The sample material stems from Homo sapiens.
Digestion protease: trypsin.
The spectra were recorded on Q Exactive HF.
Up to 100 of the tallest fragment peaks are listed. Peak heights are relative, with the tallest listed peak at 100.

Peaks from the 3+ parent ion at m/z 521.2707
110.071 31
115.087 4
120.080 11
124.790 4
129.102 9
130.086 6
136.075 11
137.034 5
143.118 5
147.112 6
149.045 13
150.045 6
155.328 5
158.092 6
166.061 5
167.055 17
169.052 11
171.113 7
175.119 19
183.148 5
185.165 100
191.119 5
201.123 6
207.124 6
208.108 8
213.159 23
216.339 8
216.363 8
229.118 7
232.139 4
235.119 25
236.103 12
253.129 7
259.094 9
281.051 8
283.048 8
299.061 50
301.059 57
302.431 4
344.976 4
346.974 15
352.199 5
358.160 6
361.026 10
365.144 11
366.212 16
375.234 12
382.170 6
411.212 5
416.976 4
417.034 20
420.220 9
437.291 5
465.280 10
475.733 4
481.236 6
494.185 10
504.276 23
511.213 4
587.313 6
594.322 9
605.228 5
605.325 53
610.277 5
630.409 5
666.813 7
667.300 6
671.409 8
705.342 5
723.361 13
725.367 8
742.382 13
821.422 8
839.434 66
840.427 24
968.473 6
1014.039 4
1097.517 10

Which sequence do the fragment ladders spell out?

For the precursor at m/z 521.2707 in charge state 3+, the neutral mass is 1560.790 Da.

Here is the y series, read from the C-terminus and starting from water plus a proton (19.018):
y1 175.119: +156.101 = R
y3 375.234: +200.115 = a gap that could be L/I + S, or T + V
y4 504.276: +129.042 = E
y5 605.325: +101.049 = T
y6 742.382: +137.057 = H
y7 839.434: +97.052 = P
y8 968.473: +129.039 = E
y9 1097.517: +129.044 = E
From the last y ion to the intact peptide (MH+): 464.28 = a stretch that the mass alone does not identify

b ladder from the N-terminus, baseline proton = 1.007:
b2 213.159: +212.152 = a gap that could be L/I + V
b3 366.212: +153.053 = H(+15.99)
b4 465.280: +99.068 = V
b5 594.322: +129.042 = E
b6 723.361: +129.039 = E

Result: [212.152 Da]H[Oxidation]VEEPHTE[200.115 Da]R, incomplete where a mass is shown.

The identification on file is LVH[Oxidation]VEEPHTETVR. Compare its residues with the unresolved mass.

- LV: calculated 212.152, observed 212.152
- TV: calculated 200.116, observed 200.115
Calculated mass 1560.790 Da; observed 1560.790 Da.

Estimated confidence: 90%
Fragment annotation: 175.119 is y1, 375.234 is y3, 504.276 is y4, 605.325 is y5, 742.382 is y6, 839.434 is y7, 420.220 is y7^2, 968.473 is y8, 1097.517 is y9, 213.159 is b2, 366.212 is b3, 465.280 is b4, 594.322 is b5, 723.361 is b6, 158.092 is y1-NH3, 587.313 is y5-H2O, 821.422 is y7-H2O, 411.212 is y7-H2O^2, 475.733 is y8-H2O^2, 666.813 is y11-NH3^2, 185.165 is a2, 201.123 is internal TV, 207.124 is internal PH-CO, 229.118 is internal VE, 235.119 is internal PH, 253.129 is internal VH[Oxidation], 259.094 is internal EE, 352.199 is internal VH[Oxidation]V, 358.160 is internal VEE, 382.170 is internal H[Oxidation]VE, 481.236 is internal VH[Oxidation]VE, 511.213 is internal H[Oxidation]VEE, 110.071 is H immonium